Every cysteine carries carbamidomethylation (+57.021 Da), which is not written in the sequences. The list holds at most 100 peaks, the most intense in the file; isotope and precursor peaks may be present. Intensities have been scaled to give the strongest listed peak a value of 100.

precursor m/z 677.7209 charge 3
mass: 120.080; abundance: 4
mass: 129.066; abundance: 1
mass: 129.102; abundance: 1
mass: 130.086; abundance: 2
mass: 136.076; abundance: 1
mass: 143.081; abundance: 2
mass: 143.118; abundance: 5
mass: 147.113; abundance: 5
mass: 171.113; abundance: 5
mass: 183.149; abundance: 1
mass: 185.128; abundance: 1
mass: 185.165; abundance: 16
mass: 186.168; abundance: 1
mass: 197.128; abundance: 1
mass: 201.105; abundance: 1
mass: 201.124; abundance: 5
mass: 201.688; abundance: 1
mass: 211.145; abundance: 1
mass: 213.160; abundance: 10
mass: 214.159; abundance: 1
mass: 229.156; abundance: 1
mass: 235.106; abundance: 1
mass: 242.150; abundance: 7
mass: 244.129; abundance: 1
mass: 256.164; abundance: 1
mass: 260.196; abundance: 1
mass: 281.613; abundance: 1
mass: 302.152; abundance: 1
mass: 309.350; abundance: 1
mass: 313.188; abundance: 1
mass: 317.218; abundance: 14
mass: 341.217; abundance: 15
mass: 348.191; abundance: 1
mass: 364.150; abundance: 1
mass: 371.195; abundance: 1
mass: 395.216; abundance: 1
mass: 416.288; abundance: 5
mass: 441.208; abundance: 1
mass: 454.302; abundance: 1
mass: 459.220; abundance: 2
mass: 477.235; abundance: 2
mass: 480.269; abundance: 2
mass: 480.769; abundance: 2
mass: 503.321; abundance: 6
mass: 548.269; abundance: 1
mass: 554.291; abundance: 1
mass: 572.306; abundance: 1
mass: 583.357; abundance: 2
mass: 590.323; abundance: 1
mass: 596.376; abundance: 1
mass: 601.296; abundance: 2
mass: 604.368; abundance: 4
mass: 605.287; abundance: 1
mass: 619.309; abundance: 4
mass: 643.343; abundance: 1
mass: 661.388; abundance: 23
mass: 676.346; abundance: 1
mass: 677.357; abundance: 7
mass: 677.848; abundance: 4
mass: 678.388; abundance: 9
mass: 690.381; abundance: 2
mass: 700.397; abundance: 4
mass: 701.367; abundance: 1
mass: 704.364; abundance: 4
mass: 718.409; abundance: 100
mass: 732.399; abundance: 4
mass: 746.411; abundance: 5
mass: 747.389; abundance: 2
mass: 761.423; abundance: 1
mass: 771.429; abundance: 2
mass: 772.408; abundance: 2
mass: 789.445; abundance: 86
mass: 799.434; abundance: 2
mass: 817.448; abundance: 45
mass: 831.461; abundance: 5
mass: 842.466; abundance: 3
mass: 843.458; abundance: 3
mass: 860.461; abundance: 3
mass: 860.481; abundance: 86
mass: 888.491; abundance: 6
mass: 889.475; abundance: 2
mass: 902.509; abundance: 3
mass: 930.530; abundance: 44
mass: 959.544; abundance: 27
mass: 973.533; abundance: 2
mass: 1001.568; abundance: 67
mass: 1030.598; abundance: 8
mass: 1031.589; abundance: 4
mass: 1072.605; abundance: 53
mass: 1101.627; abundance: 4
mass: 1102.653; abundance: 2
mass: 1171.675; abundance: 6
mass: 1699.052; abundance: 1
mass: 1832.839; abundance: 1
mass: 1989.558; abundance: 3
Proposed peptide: LVQIEYALAAVAAGGTSVGIK - confident, 99%
PTMs: none
Elemental formula: C92H155N23O28
Error: -0.2 ppm
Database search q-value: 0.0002
Measured neutral mass: 2030.141 Da
Ions assigned: internal AG = 129.066, y1-H2O = 129.102, y1-NH3 = 130.086, imm(Y) = 136.076, internal AA = 143.081, internal AV-CO = 143.118, y1 = 147.113, internal AV = 171.113, internal AL = 185.128, a2 = 185.165, a2+i = 186.168, b2 = 213.160, internal YA = 235.106, internal QI = 242.150, internal SVG = 244.129, internal ALA = 256.164, y2 = 260.196, internal AAVA = 313.188, y3 = 317.218, b3 = 341.217, internal YAL = 348.191, internal EYA = 364.150, internal QIE = 371.195, y4 = 416.288, b4 = 454.302, internal IEYA = 477.235, y5 = 503.321, y6 = 604.368, y7 = 661.388, y8-H2O = 700.397, y8 = 718.409, b6 = 746.411, y9-H2O = 771.429, y9 = 789.445, b7-H2O = 799.434, b7 = 817.448, y10-H2O = 842.466, y10-NH3 = 843.458, y10 = 860.481, b8 = 930.530, y11 = 959.544, b9 = 1001.568, y12 = 1030.598, b10 = 1072.605, y13 = 1101.627, b11 = 1171.675

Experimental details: Species listed for the study: Spodoptera frugiperda and Trichoplusia ni. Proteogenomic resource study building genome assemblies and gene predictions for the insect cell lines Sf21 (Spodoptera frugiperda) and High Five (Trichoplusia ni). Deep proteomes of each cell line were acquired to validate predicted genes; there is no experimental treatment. Sample conditions: strain: High Five; material: cells; extract: tryptic peptides, high pH reversed-phase prefractionated; method: MaxQuant Andromeda peak list, HCD FTMS. Proteolysis was carried out with trypsin. Fragments with a clear isotope pattern were recalculated as singly charged ions.